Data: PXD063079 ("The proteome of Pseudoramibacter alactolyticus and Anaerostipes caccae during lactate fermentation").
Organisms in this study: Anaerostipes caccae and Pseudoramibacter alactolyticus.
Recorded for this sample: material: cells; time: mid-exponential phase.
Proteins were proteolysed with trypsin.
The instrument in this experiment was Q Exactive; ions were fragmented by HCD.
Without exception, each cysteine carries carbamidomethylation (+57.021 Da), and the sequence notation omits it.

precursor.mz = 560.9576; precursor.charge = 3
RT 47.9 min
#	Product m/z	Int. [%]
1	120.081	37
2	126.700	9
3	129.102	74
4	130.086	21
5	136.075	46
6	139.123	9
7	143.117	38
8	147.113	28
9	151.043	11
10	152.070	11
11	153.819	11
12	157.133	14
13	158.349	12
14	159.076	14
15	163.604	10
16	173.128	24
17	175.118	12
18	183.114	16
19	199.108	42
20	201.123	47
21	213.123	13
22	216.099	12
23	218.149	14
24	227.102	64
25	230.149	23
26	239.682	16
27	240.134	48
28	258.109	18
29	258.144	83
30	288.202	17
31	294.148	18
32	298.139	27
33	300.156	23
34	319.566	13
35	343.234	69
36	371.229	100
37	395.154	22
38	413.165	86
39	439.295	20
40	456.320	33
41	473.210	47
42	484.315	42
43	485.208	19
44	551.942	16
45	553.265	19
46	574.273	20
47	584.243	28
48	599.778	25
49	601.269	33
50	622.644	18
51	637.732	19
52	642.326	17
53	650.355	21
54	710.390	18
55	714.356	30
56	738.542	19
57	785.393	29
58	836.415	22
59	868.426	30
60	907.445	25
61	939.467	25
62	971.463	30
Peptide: LSGIIPEADAIQYM[Dioxidation]K, probability 0.90
Formula: C74H121N17O25S
Calculated monoisotopic mass: 1679.8440 Da
Error: +4.1 ppm
Explained intensity: 57%
Bond coverage: 10 of 14
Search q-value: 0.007
From protein: Pyruvate:ferredoxin oxidoreductase (nifJ, B0MBA7)
Organism: Anaerostipes caccae
Measured neutral mass: 1679.851 Da
Assigned peaks: [(147.113, "y1"), (473.210, "y3"), (601.269, "y4"), (714.356, "y5"), (785.393, "y6"), (971.463, "y8"), (201.123, "b2"), (258.144, "b3"), (371.229, "b4"), (484.315, "b5"), (129.102, "y1-H2O"), (130.086, "y1-NH3"), (584.243, "y4-NH3"), (183.114, "b2-H2O"), (240.134, "b3-H2O"), (173.128, "a2"), (230.149, "a3"), (343.234, "a4"), (456.320, "a5"), (258.109, "int. ADA"), (298.139, "int. PEA"), (300.156, "int. DAI"), (413.165, "int. PEAD"), (136.075, "imm(Y)")]